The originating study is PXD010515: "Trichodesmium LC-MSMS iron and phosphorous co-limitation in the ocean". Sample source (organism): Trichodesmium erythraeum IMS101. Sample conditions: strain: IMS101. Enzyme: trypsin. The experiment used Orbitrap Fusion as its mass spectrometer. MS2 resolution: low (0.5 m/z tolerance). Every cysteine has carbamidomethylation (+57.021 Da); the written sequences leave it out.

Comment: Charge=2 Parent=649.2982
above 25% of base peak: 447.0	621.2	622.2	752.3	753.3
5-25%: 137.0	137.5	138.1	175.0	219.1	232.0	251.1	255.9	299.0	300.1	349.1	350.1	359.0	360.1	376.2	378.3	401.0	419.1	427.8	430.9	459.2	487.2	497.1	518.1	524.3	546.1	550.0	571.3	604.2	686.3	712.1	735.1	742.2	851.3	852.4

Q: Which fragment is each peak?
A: y1+ = 175.0; b3+ = 300.1; y3-H2O+ = 359.0; y3-NH3+ = 360.1; a4+ = 419.1; b4+ = 447.0; a5+ = 518.1; y4+ = 524.3; b5+ = 546.1; y5-NH3+ = 604.2; y5+ = 621.2; y5+ M+1 = 622.2; y6+ = 752.3; y6+ M+1 = 753.3; y7+ = 851.3

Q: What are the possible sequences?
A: [-17.0265]-QGMFVMPFMAR
Conf.: near certain, 99%

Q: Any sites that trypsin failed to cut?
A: There are none.

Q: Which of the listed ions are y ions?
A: y1, y4, y5, y6 and y7.